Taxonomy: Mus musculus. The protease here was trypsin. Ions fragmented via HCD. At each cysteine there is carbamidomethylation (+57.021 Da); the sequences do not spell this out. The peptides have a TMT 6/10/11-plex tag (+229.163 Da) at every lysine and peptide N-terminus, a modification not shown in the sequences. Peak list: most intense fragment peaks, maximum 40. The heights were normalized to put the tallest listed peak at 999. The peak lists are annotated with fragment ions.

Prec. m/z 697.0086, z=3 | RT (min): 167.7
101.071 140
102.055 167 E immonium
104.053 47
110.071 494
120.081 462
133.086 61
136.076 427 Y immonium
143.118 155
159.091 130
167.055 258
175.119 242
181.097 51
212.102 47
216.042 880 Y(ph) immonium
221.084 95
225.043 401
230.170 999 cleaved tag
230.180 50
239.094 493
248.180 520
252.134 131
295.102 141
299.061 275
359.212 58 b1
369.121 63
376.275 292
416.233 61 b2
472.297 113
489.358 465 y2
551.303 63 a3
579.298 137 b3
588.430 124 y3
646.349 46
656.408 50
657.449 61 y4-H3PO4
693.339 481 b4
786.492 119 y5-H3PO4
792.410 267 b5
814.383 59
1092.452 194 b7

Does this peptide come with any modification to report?
Yes. Modification entry: phosphorylation on Y6 and phosphorylation on S10.

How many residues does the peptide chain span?
A total of 13 residues.

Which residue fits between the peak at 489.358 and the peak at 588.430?
They sit 99.072 apart, and that matches valine (V) (residue mass 99.068).

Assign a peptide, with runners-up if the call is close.
EGYNVY[Phospho]GIES[Phospho]VKI
Estimated confidence: 99%

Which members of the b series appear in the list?
b1, b2, b3, b4, b5 and b7.

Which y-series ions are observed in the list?
y2 and y3.

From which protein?
Glutamate receptor 2 (Gria2, P23819), residues 871 to 883.